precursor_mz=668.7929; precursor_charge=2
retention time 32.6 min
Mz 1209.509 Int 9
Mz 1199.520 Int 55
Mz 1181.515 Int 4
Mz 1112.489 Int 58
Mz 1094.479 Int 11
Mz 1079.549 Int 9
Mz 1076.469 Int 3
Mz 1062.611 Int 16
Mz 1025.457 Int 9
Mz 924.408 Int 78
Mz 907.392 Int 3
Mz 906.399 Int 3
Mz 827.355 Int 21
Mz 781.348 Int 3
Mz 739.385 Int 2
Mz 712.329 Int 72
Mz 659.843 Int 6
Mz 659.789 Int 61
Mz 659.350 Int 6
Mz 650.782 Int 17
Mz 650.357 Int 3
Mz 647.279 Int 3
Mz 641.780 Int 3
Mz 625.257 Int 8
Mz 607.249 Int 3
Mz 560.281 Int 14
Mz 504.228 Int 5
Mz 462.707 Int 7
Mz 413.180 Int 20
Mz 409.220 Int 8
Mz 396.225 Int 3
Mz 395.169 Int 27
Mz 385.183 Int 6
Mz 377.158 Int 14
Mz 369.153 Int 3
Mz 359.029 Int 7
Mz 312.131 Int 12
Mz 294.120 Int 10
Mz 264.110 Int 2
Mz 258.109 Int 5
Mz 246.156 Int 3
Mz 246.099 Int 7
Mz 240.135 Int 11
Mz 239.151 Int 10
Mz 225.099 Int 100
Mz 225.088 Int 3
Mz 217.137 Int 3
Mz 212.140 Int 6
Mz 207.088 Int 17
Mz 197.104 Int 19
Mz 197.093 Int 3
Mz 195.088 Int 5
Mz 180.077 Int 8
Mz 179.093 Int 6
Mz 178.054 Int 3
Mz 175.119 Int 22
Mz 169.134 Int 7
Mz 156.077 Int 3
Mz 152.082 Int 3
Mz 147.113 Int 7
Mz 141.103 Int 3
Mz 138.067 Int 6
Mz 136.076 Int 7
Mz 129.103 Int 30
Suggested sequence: HSSTPN[+0.9840]SSEFSR (99%)
Mods: deamidation on N6
Theoretical neutral mass: 1335.5691 Da
Intensity explained: 70%
Cleavages seen: 8 of 11
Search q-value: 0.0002
From protein: Protein SREK1IP1 (SREK1IP1, Q8N9Q2)
Protein's organism: Homo sapiens
Residues whose order the peaks leave open: S7-E9, F10-S11
Identified fragments: 175.119 -> y1; 409.220 -> y3; 712.329 -> y6; 827.355 -> y7; 924.408 -> y8; 462.707 -> y8^2; 1025.457 -> y9; 1112.489 -> y10; 1199.520 -> y11; 225.099 -> b2; 312.131 -> b3; 413.180 -> b4; 625.257 -> b6; 906.399 -> y8-H2O; 504.228 -> y9-H2O^2; 1094.479 -> y10-H2O; 1181.515 -> y11-H2O; 207.088 -> b2-H2O; 294.120 -> b3-H2O; 395.169 -> b4-H2O; 607.249 -> b6-H2O; 197.104 -> a2; 385.183 -> a4; 659.789 -> precursor-H2O^2

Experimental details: Organism: Homo sapiens. Sample details: strain: A375 melanoma cell line; material: cells; extract: streptavidin enrichment of biotinylated proteins. The digestion used trypsin. The fragmentation method was HCD, and the measurements were made on Q Exactive.